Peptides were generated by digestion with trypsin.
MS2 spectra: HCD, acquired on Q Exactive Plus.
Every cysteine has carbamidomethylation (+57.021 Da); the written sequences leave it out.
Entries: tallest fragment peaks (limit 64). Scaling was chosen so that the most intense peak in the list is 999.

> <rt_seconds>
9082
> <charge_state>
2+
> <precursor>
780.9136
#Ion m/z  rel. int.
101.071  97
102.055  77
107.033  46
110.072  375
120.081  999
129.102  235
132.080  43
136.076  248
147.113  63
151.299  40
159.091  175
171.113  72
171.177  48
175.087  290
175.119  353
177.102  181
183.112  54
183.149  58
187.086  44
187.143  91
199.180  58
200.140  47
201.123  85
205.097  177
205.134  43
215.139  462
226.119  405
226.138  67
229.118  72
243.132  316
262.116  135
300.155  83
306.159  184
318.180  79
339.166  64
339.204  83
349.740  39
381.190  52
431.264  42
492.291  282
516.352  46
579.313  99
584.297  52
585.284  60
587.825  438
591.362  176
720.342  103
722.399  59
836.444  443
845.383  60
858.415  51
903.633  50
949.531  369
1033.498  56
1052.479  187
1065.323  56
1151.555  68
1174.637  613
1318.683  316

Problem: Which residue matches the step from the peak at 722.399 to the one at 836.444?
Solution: The gap is 114.045, which matches asparagine (N), residue mass 114.043.

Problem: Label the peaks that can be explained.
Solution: {"imm(F)": 120.08, "y10": 1174.64, "a2": 215.14, "y7": 836.44, "y10++": 587.83, "int(PQ)": 226.12, "y8": 949.53, "y1": 175.12, "b2": 243.13, "y12": 1318.68, "y4": 492.29, "y5": 591.36, "y10-NH3++": 579.31, "imm(Q)": 101.07, "b3": 300.16, "int(PQL)": 339.20, "int(GLF)": 318.18, "imm(E)": 102.06, "int(GL)": 171.11, "y6": 722.40}

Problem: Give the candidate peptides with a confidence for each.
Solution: LEGSPQLNMVGLFR
Match confidence: very high

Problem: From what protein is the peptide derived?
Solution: Mitochondrial adenyl nucleotide antiporter SLC25A24 (SLC25A24, Q6NUK1), residues 419 to 432.

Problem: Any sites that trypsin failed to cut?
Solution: The peptide contains none.

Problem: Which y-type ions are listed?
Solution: y1, y4, y5, y6, y7, y8, y10 and y12.